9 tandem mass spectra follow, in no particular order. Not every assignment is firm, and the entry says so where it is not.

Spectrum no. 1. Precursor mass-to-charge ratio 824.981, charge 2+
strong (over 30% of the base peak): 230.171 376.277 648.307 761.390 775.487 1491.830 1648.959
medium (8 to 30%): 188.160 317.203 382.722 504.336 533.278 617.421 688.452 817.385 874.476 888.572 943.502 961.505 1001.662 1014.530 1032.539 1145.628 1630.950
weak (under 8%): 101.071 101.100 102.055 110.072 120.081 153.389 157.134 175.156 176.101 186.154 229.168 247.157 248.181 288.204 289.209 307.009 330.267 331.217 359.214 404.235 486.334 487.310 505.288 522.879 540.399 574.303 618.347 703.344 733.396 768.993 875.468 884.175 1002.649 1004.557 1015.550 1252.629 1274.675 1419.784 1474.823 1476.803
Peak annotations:
  376.277 y(1)+ +K(tmt)
  504.336 y(2)+ +Q
  617.421 y(3)+ +L
  688.452 y(4)+ +A
  775.487 y(5)+ +S
  888.572 y(6)+ +L
  1001.662 y(7)+ +L
  317.203 b(1)+ +(tmt)-S
  404.235 b(2)+ +S
  533.278 b(3)+ +E
  648.307 b(4)+ +D
  761.390 b(5)+ +L
  874.476 b(6)+ +L
  961.505 b(7)+ +S
  1032.539 b(8)+ +A
  1145.628 b(9)+ +L
  487.310 y(2)-NH3+
  943.502 b(7)-H2O+
  1014.530 b(8)-H2O+
  289.209 a(1)+
  733.396 a(5)+
  1648.959 precursor+
  101.071 Imm-Q
  102.055 Imm-E
  230.171 tag ion
Matches:
#1 (tmt)-SSEDLLSALQK(tmt) (confidence 99%)
Modified residues: a TMT 6/10/11-plex tag on the N-terminus and a TMT 6/10/11-plex tag on K11
Elemental formula: C66[13C]8H127N15[15N]2O24
Taxon: Mus musculus
Order taken from the database: none

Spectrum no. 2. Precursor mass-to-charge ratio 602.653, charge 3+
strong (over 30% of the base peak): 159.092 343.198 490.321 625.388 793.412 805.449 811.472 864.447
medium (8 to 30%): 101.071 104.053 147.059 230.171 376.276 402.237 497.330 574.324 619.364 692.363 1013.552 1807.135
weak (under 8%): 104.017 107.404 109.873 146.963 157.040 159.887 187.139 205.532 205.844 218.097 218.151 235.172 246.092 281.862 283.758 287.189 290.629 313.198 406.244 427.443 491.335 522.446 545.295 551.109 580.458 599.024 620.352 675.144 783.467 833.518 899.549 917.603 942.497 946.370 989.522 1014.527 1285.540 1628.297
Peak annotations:
  376.276 y(1)+ +K(tmt)
  490.321 y(2)+ +N
  619.364 y(3)+ +E
  793.412 y(4)+ +C(pam)
  864.447 y(5)+ +A
  287.189 b(1)+ +(tmt)-G
  497.330 b(3)+ +PI
  625.388 b(4)+ +Q
  811.472 b(5)+ +W
  1013.552 b(7)+ +MA
  218.097 int(AC(pam)-CO)
  246.092 int(AC(pam))
  101.071 Imm-Q
  104.053 Imm-M
  159.092 Imm-W
  230.171 tag ion
Matches:
#1 (tmt)-GPIQWMAC(pam)ENK(tmt) (confidence 99%)
Modified residues: a TMT 6/10/11-plex tag on the N-terminus, propionamide on C8 and a TMT 6/10/11-plex tag on K11
Elemental formula: C74[13C]8H130N18[15N]2O21S2
Taxon: Mus musculus
Order taken from the database: P2-I3

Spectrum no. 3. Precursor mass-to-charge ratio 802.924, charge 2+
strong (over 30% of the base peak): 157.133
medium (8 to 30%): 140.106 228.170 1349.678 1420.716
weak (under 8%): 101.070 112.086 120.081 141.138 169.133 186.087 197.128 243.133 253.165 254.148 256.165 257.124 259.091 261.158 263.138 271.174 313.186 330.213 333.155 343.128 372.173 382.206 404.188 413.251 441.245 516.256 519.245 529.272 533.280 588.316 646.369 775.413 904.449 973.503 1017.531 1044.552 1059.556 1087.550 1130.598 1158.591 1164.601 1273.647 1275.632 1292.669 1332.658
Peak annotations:
  588.316 y(4)+
  904.449 b(6)+
  1017.531 b(7)+ +L
  271.174 y(2)-NH3+
  101.070 Imm-Q
  112.086 Imm-R-NH3
Matches:
#1 (tmt)-VDNQAM(ox)LHYIR (confidence 60%)
#2 another sequence or form (confidence 40%)

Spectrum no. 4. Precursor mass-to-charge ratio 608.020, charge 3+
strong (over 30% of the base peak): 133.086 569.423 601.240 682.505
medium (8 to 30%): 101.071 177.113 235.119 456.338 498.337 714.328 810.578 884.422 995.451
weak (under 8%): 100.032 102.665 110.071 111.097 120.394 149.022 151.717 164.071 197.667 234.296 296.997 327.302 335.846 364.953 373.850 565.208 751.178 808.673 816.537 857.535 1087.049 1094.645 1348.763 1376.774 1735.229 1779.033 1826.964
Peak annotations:
  601.240 y(5)+
  714.328 y(6)+ +L
  884.422 y(8)+ +GL
  456.338 b(2)+ +(tmt)-LL
  569.423 b(3)+ +L
  682.505 b(4)+ +L
  995.451 y(9)-NH3+
  235.119 int(PH)
  101.071 Imm-Q
  110.071 Imm-H
Matches:
#1 (tmt)-LLLLQQGLLPHSSC(pam) (confidence 99%)
Modified residues: a TMT 6/10/11-plex tag on the N-terminus and propionamide on C14
Elemental formula: C79[13C]4H141N20[15N]O22S
Taxon: Mus musculus
Order taken from the database: L1-L2, G7-L8, P10-C14

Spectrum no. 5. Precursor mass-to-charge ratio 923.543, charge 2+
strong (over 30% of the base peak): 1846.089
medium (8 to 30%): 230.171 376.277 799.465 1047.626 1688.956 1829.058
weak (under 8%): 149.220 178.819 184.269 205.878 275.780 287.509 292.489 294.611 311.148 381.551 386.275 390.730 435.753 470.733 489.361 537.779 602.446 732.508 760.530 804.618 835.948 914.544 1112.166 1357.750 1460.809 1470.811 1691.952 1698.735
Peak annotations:
  376.277 y(1)+ +K(tmt)
  489.361 y(2)+ +L
  602.446 y(3)+ +L
  1047.626 y(8)+
  1460.809 y(13)+
  386.275 b(1)+ +(tmt)-R
  799.465 b(6)+
  435.753 b(7)++ +A
  1470.811 b(13)+
  914.544 precursor-H2O++
  1846.089 precursor+
  230.171 tag ion
Matches:
#1 (tmt)-RAVAGDASESALLK(tmt) (confidence 90%)
Modified residues: a TMT 6/10/11-plex tag on the N-terminus and a TMT 6/10/11-plex tag on K14
Elemental formula: C74[13C]8H142N20[15N]2O25
Taxon: Mus musculus
Order taken from the database: A2-D6, S8-A11

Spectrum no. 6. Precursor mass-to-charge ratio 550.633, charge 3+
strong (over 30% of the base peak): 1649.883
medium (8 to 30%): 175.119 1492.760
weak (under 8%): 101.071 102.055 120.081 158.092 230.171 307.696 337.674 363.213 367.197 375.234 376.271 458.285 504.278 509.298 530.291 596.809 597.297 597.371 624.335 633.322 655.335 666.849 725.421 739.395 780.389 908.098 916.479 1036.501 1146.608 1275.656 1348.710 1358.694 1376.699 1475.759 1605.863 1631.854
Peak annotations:
  175.119 y(1)+ +R
  375.234 y(3)+ +TV
  504.278 y(4)+ +E
  633.322 y(5)+ +E
  780.389 y(6)+ +F
  1036.501 y(8)+ +QQ
  596.809 y(9)++ +R
  458.285 b(2)+ +(tmt)-ID
  307.696 b(3)++ +R
  1146.608 b(7)+
  1275.656 b(8)+ +E
  1376.699 b(9)+ +T
  1475.759 b(10)+ +V
  158.092 y(1)-NH3+
  725.421 b(4)-NH3+
  363.213 b(4)-NH3++
  1358.694 b(9)-H2O+
  1348.710 a(9)+
  1649.883 precursor+
  101.071 Imm-Q
  102.055 Imm-E
  120.081 Imm-F
  230.171 tag ion
Matches:
#1 (tmt)-IDRQQFEETVR (confidence 99%)
Modified residues: a TMT 6/10/11-plex tag on the N-terminus
Elemental formula: C68[13C]4H117N20[15N]O23
Taxon: Mus musculus
Order taken from the database: I1-D2

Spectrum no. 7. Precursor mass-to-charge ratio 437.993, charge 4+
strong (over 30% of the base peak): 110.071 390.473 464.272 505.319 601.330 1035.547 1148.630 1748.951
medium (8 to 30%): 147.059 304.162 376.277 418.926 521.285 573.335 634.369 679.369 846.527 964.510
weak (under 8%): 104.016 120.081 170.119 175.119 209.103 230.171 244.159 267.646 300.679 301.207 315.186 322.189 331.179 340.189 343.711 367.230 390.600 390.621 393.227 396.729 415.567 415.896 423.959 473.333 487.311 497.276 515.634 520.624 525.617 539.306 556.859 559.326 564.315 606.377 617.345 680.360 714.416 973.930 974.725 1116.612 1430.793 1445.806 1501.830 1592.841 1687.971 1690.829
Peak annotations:
  175.119 y(1)+ +R
  304.162 y(2)+ +E
  964.510 y(5)+ +C(pam)K(tmt)E
  1035.547 y(6)+ +A
  1148.630 y(7)+ +L
  301.207 b(1)+ +(tmt)-A
  464.272 b(2)+ +Y
  601.330 b(3)+ +H
  714.416 b(4)+ +L
  393.227 b(5)++ +A
  1445.806 b(8)+ +C(pam)K(tmt)E
  525.617 b(9)+++ +E
  573.335 a(3)+
  1748.951 precursor+
  322.189 int(HLA)
  110.071 Imm-H
  230.171 tag ion
Matches:
#1 (tmt)-AYHLAC(pam)K(tmt)EER (confidence 99%)
Modified residues: a TMT 6/10/11-plex tag on the N-terminus, propionamide on C6 and a TMT 6/10/11-plex tag on K7
Elemental formula: C71[13C]8H127N19[15N]2O21S
Taxon: Mus musculus
Order taken from the database: C6-E8

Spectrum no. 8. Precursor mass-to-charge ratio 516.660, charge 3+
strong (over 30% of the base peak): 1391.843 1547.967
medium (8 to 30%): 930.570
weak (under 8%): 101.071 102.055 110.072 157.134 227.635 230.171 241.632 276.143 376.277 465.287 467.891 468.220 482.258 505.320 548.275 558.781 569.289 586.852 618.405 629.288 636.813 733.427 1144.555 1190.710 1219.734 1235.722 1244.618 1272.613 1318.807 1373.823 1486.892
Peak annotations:
  376.277 y(1)+ +K(tmt)
  505.320 y(2)+ +E
  618.405 y(3)+ +L
  733.427 y(4)+ +D
  1219.734 y(6)+ +K(tmt)E
  930.570 b(4)+
  586.852 b(6)++ +LE
  1547.967 precursor+
  102.055 Imm-E
  230.171 tag ion
Matches:
#1 (tmt)-VK(tmt)EDLEK(tmt) (confidence 90%)
Modified residues: a TMT 6/10/11-plex tag on the N-terminus, a TMT 6/10/11-plex tag on K2 and a TMT 6/10/11-plex tag on K7
Elemental formula: C61[13C]12H125N12[15N]3O20
Order taken from the database: K2-E3

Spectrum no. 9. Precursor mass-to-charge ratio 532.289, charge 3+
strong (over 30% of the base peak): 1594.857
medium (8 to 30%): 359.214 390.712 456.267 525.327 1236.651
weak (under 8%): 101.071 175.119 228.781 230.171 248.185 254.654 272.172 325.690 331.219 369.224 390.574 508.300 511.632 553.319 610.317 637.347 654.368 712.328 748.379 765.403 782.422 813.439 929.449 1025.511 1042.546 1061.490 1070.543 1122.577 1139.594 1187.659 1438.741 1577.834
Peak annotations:
  175.119 y(1)+ +R
  272.172 y(2)+ +P
  525.327 y(4)+ +PR
  654.368 y(5)+ +E
  782.422 y(6)+ +Q
  1042.546 y(8)+ +PY
  1139.594 y(9)+ +P
  1236.651 y(10)+ +P
  359.214 b(1)+ +(tmt)-E
  456.267 b(2)+ +P
  553.319 b(3)+ +P
  813.439 b(5)+ +PY
  1070.543 b(7)+ +QE
  508.300 y(4)-NH3+
  254.654 y(4)-NH3++
  637.347 y(5)-NH3+
  765.403 y(6)-NH3+
  1025.511 y(8)-NH3+
  1122.577 y(9)-NH3+
  610.317 y(10)-NH3++
  331.219 a(1)+
  1594.857 precursor+
  712.328 int(PPPYQE)
  101.071 Imm-Q
  230.171 tag ion
Matches:
#1 (tmt)-EPPPYQEPRPR (confidence 99%)
Modified residues: a TMT 6/10/11-plex tag on the N-terminus
Elemental formula: C69[13C]4H112N19[15N]O20
Taxon: Mus musculus
Order taken from the database: P4-Y5, P8-R9

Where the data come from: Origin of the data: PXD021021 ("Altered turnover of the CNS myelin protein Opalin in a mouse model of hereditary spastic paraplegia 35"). organism=Mus musculus. Digested with trypsin. Tandem mass spectra were obtained on LTQ Orbitrap Velos. The peak lists were processed by MaxQuant, which moves fragments of known charge to their 1+ m/z.